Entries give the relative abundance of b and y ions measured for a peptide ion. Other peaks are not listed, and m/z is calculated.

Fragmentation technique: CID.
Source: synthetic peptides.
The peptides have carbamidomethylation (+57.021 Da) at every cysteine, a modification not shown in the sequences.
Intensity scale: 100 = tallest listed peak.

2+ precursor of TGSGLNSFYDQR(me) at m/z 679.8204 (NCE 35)
246.108|2.00 (b3)
303.130|2.00 (b4)
317.193|64.01 (y2)
415.196|2.00 (y6++)
416.214|18.01 (b5)
432.220|22.00 (y3)
472.217|3.00 (y7++)
528.759|2.00 (y8++)
530.257|10.00 (b6)
557.270|5.00 (y9++)
595.283|56.98 (y4)
600.786|24.00 (y10++)
617.289|7.00 (b7)
629.297|7.00 (y11++)
742.352|50.00 (y5)
764.357|5.00 (b8)
829.384|75.00 (y6)
927.421|6.00 (b9)
943.427|100.00 (y7)
1042.448|45.00 (b10)
1056.511|10.00 (y8)
1113.532|13.00 (y9)
1170.506|3.00 (b11)
1200.564|2.00 (y10)

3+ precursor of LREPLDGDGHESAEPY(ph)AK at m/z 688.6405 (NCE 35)
270.192|3.00 (b2)
362.703|1.00 (b6++)
391.214|1.00 (b7++)
399.235|3.00 (b3)
461.180|4.00 (y3)
477.238|2.00 (b9++)
487.697|2.00 (y8++)
496.288|3.00 (b4)
545.767|12.00 (b10++)
556.226|6.00 (y9++)
558.232|35.01 (y4)
584.737|13.00 (y10++)
609.372|6.00 (b5)
610.289|29.00 (b11++)
642.251|6.00 (y11++)
653.805|14.00 (b12++)
670.761|100.00 (y12++)
724.399|25.00 (b6)
728.275|2.00 (y13++)
753.845|22.00 (b14++)
758.312|8.00 (y6)
781.420|2.00 (b7)
784.817|2.00 (y14++)
802.371|3.00 (b15++)
833.343|4.00 (y15++)
845.344|21.00 (y7)
896.447|18.99 (b8)
897.865|3.00 (y16++)
923.886|4.00 (b16++)
953.469|8.00 (b9)
959.404|9.00 (b17++)
974.387|5.00 (y8)
1090.528|3.00 (b10)
1219.570|1.00 (b11)
1506.682|1.00 (b14)

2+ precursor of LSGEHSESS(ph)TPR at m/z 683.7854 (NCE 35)
201.123|3.00 (b2)
258.145|25.00 (b3)
272.172|35.01 (y2)
306.143|7.00 (b6++)
370.664|2.00 (b7++)
373.219|58.98 (y3)
387.187|26.00 (b4)
414.180|3.00 (b8++)
490.695|22.00 (y8++)
524.246|75.00 (b5)
540.218|22.00 (y4)
548.203|4.00 (b10++)
555.217|11.00 (y9++)
583.727|100.00 (y10++)
611.278|46.00 (b6)
627.250|68.02 (y5)
740.321|43.99 (b7)
756.292|3.00 (y6)
827.353|20.00 (b8)
843.324|37.99 (y7)
980.383|26.00 (y8)
994.351|7.00 (b9)
1095.399|13.00 (b10)
1109.426|1.00 (y9)
1253.479|1.00 (y11)

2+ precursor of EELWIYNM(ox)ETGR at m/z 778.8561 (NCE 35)
232.140|2.00 (y2)
259.092|3.00 (b2)
333.188|5.00 (y3)
372.177|9.00 (b3)
462.231|6.00 (y4)
558.256|14.00 (b4)
593.271|13.00 (y9++)
609.266|9.00 (y5)
649.814|16.00 (y10++)
671.340|23.00 (b5)
714.335|2.00 (y11++)
723.309|35.01 (y6)
834.403|9.00 (b6)
886.372|100.00 (y7)
948.446|1.00 (b7)
999.456|58.01 (y8)
1095.482|2.00 (b8)
1185.536|20.00 (y9)
1224.524|3.00 (b9)
1298.620|3.00 (y10)
1325.572|4.00 (b10)

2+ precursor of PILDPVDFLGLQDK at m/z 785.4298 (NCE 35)
324.228|5.00 (b3)
390.198|1.00 (y3)
439.255|37.99 (b4)
503.282|2.00 (y4)
560.304|11.00 (y5)
566.306|8.00 (y10++)
623.819|1.00 (y11++)
635.376|4.00 (b6)
673.388|5.00 (y6)
680.361|2.00 (y12++)
736.903|2.00 (y13++)
750.403|10.00 (b7)
820.456|14.00 (y7)
897.472|3.00 (b8)
935.483|9.00 (y8)
1010.556|6.00 (b9)
1034.552|4.00 (y9)
1067.577|2.00 (b10)
1131.604|100.00 (y10)
1180.661|3.00 (b11)
1246.631|34.01 (y11)
1308.720|2.00 (b12)
1359.715|40.99 (y12)
1423.747|3.00 (b13)

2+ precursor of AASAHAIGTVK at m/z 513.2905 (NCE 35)
147.113|2.00 (y1)
230.114|5.00 (b3)
246.181|4.00 (y2)
255.127|3.00 (b6++)
301.151|2.00 (b4)
347.229|3.00 (y3)
363.219|43.99 (y7++)
398.737|20.00 (y8++)
404.250|20.00 (y4)
438.210|18.99 (b5)
442.253|100.00 (y9++)
477.772|28.00 (y10++)
517.334|8.00 (y5)
588.372|49.00 (y6)
622.331|15.00 (b7)
679.352|4.00 (b8)
725.430|54.00 (y7)
780.400|7.00 (b9)
796.468|12.00 (y8)
879.468|10.00 (b10)
883.500|20.00 (y9)

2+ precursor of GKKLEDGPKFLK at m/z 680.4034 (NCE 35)
260.197|2.00 (y2)
314.219|2.00 (b3)
407.265|4.00 (y3)
413.227|1.00 (b8++)
427.303|3.00 (b4)
523.798|1.00 (y9++)
535.360|2.00 (y4)
550.809|2.00 (b10++)
556.345|5.00 (b5)
587.845|18.01 (y10++)
607.351|32.01 (b11++)
632.413|3.00 (y5)
651.893|3.00 (y11++)
671.372|100.00 (b6)
689.434|20.00 (y6)
728.394|1.00 (b7)
804.461|7.00 (y7)
825.446|2.00 (b8)
933.504|10.00 (y8)
953.541|4.00 (b9)
1046.588|13.00 (y9)
1100.610|3.00 (b10)
1174.683|3.00 (y10)
1213.694|13.00 (b11)

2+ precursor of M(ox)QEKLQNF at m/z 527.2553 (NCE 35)
166.086|15.55 (y1)
267.123|4.44 (b4++)
276.101|22.22 (b2)
280.129|48.88 (y2)
387.694|8.89 (b6++)
389.708|4.44 (y6++)
405.144|26.66 (b3)
408.188|11.11 (y3)
444.716|93.31 (b7++)
453.738|17.77 (y7++)
533.239|4.44 (b4)
646.323|17.77 (b5)
649.367|24.44 (y5)
774.381|100.00 (b6)
778.409|37.77 (y6)
888.424|13.33 (b7)
906.468|6.67 (y7)